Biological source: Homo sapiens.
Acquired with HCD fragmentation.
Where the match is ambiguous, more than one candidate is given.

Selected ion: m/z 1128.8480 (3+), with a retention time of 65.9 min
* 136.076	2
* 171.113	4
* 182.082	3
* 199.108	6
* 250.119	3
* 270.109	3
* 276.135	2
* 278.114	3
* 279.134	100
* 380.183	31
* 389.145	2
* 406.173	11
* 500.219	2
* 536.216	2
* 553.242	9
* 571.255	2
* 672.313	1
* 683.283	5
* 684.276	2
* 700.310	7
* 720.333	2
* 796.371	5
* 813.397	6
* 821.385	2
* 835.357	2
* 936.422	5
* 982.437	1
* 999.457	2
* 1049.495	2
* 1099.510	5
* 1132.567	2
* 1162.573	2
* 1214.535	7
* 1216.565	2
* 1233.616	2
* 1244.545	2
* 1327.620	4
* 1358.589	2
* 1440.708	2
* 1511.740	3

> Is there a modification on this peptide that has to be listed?
Yes. On the peptide: oxidation on M15.

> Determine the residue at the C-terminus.
Tyrosine [Y].

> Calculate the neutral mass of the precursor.
3383.522 Da = 3 × (m/z − 1.00728).

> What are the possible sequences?
* NYQFFIGENMNPDGM(+15.99)VALLDYREDGVTPY, probability 0.98

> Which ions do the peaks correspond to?
y1 182.082; y2 279.134; y3 380.183; y9 1099.510; y10 1214.535; y11 1327.620; y12 1440.708; y13 1511.740; b2 278.114; b3 406.173; b4 553.242; b5 700.310; b6 813.397; b8 999.457; b10 1244.545; b11 1358.589; b3-NH3 389.145; b4-NH3 536.216; b5-NH3 683.283; b6-NH3 796.371; b8-NH3 982.437; a2 250.119; a5 672.313; int IG 171.113; int TP 199.108; int PDG 270.109; int QF 276.135; imm Y 136.076